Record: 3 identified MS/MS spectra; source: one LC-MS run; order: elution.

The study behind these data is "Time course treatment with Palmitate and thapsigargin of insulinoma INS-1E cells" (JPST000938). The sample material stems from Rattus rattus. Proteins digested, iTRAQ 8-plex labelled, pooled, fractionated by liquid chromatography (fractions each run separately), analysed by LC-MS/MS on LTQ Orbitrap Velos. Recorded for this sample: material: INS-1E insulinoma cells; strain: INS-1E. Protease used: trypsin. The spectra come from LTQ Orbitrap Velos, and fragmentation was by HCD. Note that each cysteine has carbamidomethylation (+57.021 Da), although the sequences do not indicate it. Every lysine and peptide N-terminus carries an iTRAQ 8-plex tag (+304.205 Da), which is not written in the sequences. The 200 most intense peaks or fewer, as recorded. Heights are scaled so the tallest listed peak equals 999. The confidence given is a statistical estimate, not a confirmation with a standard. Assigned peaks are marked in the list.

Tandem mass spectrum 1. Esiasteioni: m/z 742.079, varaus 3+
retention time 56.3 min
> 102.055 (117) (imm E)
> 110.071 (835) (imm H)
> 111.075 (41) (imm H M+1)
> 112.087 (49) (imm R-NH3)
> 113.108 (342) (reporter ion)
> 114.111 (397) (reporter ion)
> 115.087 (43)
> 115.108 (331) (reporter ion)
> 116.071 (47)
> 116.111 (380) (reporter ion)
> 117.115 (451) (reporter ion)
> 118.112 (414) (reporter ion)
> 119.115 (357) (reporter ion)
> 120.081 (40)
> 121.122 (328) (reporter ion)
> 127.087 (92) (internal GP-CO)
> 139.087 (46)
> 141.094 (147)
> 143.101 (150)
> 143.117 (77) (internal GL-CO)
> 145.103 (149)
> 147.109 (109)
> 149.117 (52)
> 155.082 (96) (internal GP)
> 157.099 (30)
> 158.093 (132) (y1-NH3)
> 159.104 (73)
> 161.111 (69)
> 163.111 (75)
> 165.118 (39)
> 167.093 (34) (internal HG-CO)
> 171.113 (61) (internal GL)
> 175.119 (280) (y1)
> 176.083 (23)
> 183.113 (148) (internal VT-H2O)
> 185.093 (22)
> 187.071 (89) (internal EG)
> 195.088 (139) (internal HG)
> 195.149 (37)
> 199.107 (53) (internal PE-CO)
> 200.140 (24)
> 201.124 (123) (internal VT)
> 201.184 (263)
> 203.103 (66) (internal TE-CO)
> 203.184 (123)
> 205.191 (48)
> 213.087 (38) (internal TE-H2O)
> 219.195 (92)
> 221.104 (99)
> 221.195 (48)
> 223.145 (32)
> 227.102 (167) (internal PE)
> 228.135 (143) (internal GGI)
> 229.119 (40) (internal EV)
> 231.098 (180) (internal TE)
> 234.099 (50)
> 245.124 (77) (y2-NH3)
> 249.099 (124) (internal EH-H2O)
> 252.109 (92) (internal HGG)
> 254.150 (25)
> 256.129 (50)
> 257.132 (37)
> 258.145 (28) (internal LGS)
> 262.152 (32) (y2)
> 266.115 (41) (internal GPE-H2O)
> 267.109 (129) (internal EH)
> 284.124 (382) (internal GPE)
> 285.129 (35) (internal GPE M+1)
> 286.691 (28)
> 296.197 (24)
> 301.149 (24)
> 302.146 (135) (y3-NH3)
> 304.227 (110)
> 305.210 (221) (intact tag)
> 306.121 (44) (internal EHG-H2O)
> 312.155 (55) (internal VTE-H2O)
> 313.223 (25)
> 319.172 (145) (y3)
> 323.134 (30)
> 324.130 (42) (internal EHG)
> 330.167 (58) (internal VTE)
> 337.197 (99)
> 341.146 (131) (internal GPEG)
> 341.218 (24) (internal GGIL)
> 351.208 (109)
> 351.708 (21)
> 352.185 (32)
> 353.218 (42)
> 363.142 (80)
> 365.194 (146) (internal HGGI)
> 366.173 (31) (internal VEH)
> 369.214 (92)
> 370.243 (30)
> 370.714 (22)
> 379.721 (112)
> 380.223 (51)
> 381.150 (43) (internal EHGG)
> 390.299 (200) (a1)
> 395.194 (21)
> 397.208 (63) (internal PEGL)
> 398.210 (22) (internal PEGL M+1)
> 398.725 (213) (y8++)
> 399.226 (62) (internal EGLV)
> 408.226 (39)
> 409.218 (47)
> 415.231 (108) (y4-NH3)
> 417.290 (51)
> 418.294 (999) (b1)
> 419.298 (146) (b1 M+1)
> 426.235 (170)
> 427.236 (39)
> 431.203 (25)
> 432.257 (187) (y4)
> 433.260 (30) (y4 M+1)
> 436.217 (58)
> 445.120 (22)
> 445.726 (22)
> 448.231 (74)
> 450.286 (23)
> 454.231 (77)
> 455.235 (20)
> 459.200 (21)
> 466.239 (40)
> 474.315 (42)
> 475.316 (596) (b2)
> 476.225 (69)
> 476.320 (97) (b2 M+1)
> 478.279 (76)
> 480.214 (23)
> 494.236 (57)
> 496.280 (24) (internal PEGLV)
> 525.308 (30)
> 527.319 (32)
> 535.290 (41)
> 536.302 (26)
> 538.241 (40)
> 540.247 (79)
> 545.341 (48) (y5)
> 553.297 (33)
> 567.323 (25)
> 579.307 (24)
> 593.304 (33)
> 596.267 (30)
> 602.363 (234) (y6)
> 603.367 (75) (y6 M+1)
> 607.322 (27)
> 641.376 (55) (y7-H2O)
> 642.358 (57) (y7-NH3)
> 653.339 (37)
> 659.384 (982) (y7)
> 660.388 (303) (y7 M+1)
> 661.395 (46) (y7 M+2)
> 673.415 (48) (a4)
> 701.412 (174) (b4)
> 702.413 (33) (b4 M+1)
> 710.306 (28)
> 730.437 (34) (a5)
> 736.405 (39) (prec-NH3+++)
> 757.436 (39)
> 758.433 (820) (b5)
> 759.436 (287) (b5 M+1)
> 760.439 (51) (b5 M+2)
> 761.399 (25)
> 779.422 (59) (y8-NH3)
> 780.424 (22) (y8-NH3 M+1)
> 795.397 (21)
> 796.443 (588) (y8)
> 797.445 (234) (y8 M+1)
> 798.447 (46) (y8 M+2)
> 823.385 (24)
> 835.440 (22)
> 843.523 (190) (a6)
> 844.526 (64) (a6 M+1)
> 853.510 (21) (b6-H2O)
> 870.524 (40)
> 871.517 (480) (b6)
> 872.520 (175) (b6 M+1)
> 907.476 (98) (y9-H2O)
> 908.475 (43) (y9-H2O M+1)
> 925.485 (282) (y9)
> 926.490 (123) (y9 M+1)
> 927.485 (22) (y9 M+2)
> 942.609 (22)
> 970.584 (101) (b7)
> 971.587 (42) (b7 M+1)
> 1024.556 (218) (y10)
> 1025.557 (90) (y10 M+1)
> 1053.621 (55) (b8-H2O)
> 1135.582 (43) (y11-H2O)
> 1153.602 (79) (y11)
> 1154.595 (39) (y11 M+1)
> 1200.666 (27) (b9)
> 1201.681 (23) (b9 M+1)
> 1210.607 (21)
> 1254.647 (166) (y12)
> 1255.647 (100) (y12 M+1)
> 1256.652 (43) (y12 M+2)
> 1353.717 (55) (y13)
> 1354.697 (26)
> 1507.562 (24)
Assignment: IGPEGLVTEVEHGGILGSR 0.99
PTMs: only the fixed ones
Molecular formula: C90[13C]7H162N27[15N]O31
Protein: Pyruvate kinase PKLR (Pklr, P12928)

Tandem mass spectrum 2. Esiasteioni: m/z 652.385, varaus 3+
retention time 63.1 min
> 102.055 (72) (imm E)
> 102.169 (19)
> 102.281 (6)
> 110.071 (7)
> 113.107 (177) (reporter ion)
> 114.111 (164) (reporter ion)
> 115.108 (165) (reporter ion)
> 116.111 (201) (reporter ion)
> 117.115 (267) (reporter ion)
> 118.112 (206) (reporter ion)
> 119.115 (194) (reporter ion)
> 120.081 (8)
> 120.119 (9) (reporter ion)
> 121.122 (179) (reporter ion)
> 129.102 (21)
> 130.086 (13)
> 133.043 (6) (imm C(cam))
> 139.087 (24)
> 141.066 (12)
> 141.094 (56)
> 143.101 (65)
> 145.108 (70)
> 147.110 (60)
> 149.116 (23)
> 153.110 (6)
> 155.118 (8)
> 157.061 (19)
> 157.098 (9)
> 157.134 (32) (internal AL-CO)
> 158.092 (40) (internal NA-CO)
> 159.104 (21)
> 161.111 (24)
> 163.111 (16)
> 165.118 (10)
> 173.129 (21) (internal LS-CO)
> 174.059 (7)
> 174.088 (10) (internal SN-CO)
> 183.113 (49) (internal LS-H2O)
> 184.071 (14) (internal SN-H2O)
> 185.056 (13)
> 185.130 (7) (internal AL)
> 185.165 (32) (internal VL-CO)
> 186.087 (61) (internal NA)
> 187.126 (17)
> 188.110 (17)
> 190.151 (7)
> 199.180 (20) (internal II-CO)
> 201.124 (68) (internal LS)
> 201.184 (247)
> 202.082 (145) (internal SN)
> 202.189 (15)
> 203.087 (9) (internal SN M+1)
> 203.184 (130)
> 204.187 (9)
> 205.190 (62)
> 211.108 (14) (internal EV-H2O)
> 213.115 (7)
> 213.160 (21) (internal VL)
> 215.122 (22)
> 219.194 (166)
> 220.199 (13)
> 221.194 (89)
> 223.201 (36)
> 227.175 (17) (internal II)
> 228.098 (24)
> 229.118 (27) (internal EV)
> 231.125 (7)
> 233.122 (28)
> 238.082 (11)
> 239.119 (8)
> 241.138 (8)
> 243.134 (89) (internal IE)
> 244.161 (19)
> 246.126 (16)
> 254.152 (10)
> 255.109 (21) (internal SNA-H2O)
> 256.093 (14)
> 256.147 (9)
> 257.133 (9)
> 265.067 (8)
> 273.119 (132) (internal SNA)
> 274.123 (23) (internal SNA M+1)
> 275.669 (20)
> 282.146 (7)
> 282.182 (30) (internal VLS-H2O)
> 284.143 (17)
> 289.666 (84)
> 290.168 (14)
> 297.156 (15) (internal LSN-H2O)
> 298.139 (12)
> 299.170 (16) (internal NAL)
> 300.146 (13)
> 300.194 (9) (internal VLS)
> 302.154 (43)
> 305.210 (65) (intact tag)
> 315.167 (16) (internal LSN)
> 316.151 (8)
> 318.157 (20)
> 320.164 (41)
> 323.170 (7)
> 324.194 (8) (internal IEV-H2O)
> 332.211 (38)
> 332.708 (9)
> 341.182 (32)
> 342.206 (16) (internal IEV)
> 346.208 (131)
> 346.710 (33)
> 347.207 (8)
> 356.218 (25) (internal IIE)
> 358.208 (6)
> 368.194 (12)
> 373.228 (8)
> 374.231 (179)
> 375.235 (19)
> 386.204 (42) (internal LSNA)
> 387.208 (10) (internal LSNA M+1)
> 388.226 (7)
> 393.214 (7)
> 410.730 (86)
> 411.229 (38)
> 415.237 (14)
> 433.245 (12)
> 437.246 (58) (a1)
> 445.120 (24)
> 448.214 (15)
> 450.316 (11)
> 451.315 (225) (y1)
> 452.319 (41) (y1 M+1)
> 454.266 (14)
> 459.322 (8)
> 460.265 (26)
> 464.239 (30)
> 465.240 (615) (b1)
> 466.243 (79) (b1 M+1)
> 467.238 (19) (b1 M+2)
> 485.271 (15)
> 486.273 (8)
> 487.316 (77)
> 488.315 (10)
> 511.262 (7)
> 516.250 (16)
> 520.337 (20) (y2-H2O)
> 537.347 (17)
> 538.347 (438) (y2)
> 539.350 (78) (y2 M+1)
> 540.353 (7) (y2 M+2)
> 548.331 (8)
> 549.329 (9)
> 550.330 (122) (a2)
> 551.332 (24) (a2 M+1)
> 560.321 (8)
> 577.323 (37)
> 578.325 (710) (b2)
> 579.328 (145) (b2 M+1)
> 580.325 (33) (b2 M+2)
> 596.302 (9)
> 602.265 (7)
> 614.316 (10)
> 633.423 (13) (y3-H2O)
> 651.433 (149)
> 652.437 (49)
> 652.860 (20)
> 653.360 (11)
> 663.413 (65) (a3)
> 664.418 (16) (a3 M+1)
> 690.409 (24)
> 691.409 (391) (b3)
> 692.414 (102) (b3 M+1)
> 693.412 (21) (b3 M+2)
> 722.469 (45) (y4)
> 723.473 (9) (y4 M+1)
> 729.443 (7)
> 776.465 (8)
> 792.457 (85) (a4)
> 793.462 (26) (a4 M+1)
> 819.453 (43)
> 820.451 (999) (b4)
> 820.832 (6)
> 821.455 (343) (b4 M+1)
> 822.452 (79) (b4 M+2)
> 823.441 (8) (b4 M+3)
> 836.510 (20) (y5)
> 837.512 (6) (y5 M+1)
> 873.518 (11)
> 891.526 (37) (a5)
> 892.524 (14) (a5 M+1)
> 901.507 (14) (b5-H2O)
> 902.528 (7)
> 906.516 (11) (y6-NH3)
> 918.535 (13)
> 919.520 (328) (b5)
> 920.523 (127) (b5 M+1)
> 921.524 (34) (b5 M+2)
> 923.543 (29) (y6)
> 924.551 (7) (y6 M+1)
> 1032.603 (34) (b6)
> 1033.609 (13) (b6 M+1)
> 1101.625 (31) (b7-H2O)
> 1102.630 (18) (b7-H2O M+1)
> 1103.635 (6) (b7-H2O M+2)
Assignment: CIIEVLSNALSK 0.99
PTMs: only the fixed ones
Molecular formula: C72[13C]14H151N21[15N]2O25S
Protein: Secretogranin-1 (Chgb, O35314)

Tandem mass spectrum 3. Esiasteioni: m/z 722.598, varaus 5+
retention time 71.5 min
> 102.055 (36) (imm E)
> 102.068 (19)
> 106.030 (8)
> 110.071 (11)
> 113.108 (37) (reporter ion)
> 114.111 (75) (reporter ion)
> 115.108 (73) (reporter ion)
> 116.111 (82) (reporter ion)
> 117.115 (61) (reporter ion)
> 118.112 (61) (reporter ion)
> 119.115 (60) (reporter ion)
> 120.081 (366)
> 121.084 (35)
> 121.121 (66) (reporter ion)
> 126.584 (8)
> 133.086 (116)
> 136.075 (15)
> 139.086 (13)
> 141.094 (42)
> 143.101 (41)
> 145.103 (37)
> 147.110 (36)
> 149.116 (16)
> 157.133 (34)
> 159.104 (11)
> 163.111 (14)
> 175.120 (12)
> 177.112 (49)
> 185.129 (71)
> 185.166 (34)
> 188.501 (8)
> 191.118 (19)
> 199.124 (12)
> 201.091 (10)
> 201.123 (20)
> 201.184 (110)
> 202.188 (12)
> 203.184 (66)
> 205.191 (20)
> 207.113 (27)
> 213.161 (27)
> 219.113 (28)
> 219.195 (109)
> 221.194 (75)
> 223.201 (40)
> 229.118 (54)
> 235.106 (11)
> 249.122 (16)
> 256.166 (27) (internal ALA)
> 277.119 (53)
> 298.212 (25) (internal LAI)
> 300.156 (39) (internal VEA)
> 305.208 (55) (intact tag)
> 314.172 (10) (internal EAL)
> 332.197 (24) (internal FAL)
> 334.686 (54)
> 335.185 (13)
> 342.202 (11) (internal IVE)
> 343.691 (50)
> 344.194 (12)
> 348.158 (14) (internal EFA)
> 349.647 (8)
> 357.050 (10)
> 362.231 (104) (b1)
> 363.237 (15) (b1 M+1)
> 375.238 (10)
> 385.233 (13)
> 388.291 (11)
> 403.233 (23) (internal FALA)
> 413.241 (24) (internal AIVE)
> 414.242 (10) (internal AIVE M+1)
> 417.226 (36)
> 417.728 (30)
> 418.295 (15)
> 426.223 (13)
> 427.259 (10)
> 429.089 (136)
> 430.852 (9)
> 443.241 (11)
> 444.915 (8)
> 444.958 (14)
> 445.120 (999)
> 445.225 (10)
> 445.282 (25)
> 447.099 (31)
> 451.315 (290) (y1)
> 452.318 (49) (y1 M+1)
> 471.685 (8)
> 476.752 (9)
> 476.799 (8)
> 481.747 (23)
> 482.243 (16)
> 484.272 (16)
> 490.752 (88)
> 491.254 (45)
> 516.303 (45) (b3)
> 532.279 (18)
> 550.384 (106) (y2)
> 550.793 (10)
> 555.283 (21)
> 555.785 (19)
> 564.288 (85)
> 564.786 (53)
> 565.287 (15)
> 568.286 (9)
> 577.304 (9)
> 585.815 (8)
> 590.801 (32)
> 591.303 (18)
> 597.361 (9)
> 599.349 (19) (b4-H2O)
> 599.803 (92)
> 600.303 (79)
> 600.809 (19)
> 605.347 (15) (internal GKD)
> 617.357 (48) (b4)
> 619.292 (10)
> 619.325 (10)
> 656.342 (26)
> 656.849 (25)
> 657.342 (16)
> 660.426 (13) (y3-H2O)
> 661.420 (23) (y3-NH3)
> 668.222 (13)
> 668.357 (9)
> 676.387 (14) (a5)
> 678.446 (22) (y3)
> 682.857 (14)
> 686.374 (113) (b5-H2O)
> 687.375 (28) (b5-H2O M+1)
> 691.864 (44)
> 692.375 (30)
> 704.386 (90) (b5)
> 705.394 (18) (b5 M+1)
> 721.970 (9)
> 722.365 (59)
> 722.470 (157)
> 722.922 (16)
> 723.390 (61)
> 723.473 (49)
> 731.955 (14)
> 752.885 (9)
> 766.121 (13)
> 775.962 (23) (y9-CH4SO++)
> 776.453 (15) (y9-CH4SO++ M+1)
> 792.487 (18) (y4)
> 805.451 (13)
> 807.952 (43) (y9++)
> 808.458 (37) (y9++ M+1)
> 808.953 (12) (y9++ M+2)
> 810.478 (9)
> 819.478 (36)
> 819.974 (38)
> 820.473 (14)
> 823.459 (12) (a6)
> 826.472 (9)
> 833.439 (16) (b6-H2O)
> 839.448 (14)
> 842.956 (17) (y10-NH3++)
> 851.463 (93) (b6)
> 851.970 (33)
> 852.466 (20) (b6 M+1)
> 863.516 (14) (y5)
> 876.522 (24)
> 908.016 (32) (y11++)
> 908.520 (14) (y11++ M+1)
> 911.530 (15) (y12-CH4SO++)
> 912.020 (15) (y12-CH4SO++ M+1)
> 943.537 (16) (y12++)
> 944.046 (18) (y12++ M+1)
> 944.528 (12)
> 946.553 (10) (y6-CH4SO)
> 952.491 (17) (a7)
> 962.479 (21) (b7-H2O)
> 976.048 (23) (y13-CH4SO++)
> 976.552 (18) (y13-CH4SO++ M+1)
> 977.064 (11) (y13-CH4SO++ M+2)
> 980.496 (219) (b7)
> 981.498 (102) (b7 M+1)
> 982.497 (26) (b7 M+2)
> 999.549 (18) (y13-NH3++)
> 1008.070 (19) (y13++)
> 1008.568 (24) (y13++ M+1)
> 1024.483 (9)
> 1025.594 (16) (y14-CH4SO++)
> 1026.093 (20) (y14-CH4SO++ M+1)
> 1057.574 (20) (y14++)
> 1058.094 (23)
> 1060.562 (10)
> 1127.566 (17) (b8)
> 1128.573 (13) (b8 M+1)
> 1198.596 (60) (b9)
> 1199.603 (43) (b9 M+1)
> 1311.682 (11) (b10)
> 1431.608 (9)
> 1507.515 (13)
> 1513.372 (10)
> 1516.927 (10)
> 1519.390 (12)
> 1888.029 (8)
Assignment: GPGTSFEFALAIVEALSGKDM[Oxidation]ANQVK 0.99
PTMs: oxidation on M21
Molecular formula: C140[13C]21H262N39[15N]3O48S
Protein: Parkinson disease protein 7 homolog (Park7, O88767)